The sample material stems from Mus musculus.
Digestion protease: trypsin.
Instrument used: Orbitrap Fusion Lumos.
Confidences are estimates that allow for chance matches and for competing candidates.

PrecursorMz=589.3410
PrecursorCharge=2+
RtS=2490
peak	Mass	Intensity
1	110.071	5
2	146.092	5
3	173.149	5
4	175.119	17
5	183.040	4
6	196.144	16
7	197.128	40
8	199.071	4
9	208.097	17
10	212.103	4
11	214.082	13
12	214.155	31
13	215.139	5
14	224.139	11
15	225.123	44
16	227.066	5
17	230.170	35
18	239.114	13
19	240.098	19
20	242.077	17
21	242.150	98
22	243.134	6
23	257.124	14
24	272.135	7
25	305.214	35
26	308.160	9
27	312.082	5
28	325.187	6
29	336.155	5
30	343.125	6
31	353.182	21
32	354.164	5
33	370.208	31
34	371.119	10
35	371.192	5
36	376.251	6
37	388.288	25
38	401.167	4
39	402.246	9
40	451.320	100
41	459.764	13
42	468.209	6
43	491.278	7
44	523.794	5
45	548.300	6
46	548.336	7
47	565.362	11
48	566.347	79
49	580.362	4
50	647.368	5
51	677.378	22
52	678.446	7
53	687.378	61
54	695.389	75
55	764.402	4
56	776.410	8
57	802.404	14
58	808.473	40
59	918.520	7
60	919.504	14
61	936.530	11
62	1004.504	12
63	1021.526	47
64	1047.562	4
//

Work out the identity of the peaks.
451.320 = y1 +K[TMTpro], 566.347 = y2 +D, 695.389 = y3 +E, 808.473 = y4 +L, 936.530 = y5 +Q, 242.150 = b2 +LQ, 370.208 = b3 +Q, 548.336 = y2-18, 677.378 = y3-18, 918.520 = y5-18, 919.504 = y5-17, 459.764 = y5-18(2+), 1047.562 = y6-17, 523.794 = y6-18(2+), 224.139 = b2-18, 225.123 = b2-17, 353.182 = b3-17, 214.155 = a2, 215.139 = internal LE-28, 243.134 = internal LE, 257.124 = internal QQ, 371.192 = internal QLE, 305.214 = whole tag

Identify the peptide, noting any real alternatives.
LQQLEDK[TMTpro]
Match probability: 99%

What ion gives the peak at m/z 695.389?
The annotation at m/z 695.389 is y3, which stands for the last 3 residues (EDK), charge 1+.

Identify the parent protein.
Glutathione S-transferase theta-2 (Gstt2, Q61133), residues 143 to 149; it is shared, with other genes numbering 1.

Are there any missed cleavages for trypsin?
Zero missed sites.